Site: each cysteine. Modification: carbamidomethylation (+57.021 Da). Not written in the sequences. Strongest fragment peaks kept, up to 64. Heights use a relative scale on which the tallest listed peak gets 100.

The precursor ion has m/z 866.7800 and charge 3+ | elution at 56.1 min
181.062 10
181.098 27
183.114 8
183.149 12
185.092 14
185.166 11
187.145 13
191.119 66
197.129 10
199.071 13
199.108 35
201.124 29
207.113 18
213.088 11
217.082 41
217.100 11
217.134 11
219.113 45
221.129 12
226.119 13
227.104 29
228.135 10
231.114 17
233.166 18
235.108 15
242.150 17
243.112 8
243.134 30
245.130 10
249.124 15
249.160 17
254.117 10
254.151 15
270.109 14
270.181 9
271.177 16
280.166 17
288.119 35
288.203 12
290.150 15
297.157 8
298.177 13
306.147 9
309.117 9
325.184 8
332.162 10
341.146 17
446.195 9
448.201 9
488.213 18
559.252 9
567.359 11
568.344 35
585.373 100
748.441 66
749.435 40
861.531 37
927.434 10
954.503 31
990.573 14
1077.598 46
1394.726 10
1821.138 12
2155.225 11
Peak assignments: 288.20 -> y2, 585.37 -> y5, 748.44 -> y6, 861.53 -> y7, 990.57 -> y8, 1077.60 -> y9, 219.11 -> b2, 306.15 -> b3, 271.18 -> y2-NH3, 567.36 -> y5-H2O, 568.34 -> y5-NH3, 488.21 -> b5-H2O, 559.25 -> b6-H2O, 191.12 -> a2, 270.11 -> SEA-H2O internal, 280.17 -> PTV-H2O internal, 288.12 -> SEA internal, 290.15 -> AAF internal, 298.18 -> PTV internal
Assignment: AFSEAAFTTAYLFTSELYPTVLR
ID confidence: fairly high, 90%
Modified residues: none
Chemical formula: C123H180N26O36
Precursor mass error: +4.9 ppm
Cleavages seen: 8 of 22
Order taken from the database: A1-F2, E4-T14, P19-V21, L22-R23

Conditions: Source organism: Homo sapiens. The study asks whether protein cargo in exosomes stays ubiquitylated, by profiling the proteome and ubiquitylation sites of human urinary exosomes. Exosome proteins were fractionated and analysed as a total proteome. Ubiquitin-remnant peptides were enriched by immunoprecipitation to map ubiquitylation sites and linkage types. Sample details: material: urinary exosomes. The peptides come from proteins digested with trypsin. Ion dissociation was performed by HCD.